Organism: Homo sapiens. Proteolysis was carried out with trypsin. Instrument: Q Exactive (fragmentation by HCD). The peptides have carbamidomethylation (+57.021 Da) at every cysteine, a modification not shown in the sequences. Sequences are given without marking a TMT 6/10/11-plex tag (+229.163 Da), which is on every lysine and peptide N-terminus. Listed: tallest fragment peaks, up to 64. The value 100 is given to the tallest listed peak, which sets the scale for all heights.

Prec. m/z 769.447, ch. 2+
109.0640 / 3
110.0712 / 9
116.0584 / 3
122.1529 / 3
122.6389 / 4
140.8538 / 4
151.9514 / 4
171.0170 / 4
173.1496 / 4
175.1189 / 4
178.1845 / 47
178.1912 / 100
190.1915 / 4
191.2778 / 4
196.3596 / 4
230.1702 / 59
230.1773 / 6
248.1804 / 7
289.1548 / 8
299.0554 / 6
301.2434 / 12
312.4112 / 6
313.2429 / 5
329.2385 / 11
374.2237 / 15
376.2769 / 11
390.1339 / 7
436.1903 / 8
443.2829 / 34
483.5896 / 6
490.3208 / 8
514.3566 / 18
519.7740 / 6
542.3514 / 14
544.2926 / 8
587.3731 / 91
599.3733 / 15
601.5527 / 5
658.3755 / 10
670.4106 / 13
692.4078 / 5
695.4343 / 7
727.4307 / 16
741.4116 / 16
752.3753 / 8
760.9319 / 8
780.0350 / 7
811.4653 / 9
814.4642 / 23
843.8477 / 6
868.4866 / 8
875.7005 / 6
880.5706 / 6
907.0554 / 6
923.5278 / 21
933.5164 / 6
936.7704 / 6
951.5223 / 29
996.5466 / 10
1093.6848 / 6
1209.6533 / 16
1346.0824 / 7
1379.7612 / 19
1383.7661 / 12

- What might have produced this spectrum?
  VNVGAGSHPNK
ID confidence: 99%
Alternative assignments: n/a

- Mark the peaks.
  H immonium at 110.0712 | intact tag at 230.1702 | a1 at 301.2434 | b1 at 329.2385 | y1 at 376.2769 | b2 at 443.2829 | y2 at 490.3208 | a3 at 514.3566 | b3 at 542.3514 | y3 at 587.3731 | b4 at 599.3733 | b5 at 670.4106 | b6 at 727.4307 | parent-NH3++ at 760.9319 | y5 at 811.4653 | b7 at 814.4642 | y6 at 868.4866 | a8 at 923.5278 | b8-H2O at 933.5164 | b8 at 951.5223 | y8 at 996.5466 | y10 at 1209.6533